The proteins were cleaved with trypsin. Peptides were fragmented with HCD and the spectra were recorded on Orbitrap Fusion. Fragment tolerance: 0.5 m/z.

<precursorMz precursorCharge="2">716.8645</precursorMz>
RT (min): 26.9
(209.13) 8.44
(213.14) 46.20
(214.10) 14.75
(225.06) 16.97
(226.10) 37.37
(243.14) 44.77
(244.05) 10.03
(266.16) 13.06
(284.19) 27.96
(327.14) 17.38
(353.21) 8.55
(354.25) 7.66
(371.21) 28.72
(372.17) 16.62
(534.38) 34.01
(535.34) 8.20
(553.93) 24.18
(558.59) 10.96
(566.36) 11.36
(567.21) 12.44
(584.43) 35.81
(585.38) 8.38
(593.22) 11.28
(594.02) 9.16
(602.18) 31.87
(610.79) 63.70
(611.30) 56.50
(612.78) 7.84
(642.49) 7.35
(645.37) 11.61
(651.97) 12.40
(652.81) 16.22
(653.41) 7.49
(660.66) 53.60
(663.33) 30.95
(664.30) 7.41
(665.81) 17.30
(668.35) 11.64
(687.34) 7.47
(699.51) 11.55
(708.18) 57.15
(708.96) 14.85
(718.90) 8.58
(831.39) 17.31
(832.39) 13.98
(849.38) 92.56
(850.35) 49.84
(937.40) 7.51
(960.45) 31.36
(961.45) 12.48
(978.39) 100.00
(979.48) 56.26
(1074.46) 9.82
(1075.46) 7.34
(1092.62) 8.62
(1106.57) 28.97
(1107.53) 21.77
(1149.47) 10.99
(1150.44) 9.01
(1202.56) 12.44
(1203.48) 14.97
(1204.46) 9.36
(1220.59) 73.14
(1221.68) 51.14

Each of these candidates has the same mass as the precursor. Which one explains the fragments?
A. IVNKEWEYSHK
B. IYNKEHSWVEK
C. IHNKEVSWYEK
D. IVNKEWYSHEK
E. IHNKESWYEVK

Candidate A: IVNKEWEYSHK. Matches among the b and y ions: 15 for A, 1 for B, 2 for C, 11 for D and 4 for E.

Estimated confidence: confident
Matched peaks: 978.39 is y7, 849.38 is y6, 1220.59 is y9, 610.79 is y9^2+, 708.18 is prec-H2O^2+, 979.48 is y7 isotope, 660.66 is y10^2+, 1221.68 is y9 isotope, 850.35 is y6 isotope, 213.14 is b2, 584.43 is b5, 534.38 is y4, 663.33 is y5, 1106.57 is y8, 371.21 is y3, 284.19 is y2, 553.93 is y8^2+, 1107.53 is y8 isotope, 327.14 is b3, 831.39 is y6-H2O, 266.16 is y2-H2O, 1202.56 is y9-H2O, 566.36 is b5-H2O, 1149.47 is b9, 1150.44 is b9 isotope, 353.21 is y3-H2O, 585.38 is b5 isotope, 535.34 is y4 isotope, 664.30 is y5 isotope